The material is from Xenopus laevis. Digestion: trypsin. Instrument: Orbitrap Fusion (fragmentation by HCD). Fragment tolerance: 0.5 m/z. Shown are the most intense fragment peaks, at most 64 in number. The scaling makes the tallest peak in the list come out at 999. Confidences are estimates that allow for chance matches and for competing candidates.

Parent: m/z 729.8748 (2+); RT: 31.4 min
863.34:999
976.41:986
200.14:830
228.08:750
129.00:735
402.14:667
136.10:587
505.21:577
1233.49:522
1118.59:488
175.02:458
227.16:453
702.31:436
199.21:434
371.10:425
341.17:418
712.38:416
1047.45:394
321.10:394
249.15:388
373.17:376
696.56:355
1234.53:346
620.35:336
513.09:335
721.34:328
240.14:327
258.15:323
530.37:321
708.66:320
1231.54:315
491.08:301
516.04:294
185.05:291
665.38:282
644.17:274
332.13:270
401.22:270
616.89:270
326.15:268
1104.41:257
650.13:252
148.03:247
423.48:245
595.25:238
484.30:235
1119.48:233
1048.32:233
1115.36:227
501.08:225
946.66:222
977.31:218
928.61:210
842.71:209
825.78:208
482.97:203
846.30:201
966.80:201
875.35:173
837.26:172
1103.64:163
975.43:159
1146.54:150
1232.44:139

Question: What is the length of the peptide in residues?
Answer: Length: 14 residues.

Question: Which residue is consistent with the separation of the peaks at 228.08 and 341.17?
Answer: Gap of 113.09 observed, consistent with residue mass 113.08 for leucine or isoleucine (L/I).

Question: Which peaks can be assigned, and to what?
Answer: 129.00: y(1)-H2O | 200.14: a(2) | 228.08: b(2) | 341.17: b(3) | 402.14: y(4) | 875.35: y(8) | 976.41: y(9) | 977.31: y(9) M+1 | 1047.45: y(10) | 1048.32: y(10) M+1 | 1118.59: y(11) | 1119.48: y(11) M+1 | 1231.54: y(12) | 1232.44: y(12) M+1

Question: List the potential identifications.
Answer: NILAATTNEEPASK (secure)

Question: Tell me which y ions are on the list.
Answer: y4, y8, y9, y10, y11 and y12.

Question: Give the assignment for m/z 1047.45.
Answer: m/z 1047.45 represents y(10), namely the last 10 residues (ATTNEEPASK), charge 1+.

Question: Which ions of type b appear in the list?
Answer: b2 and b3.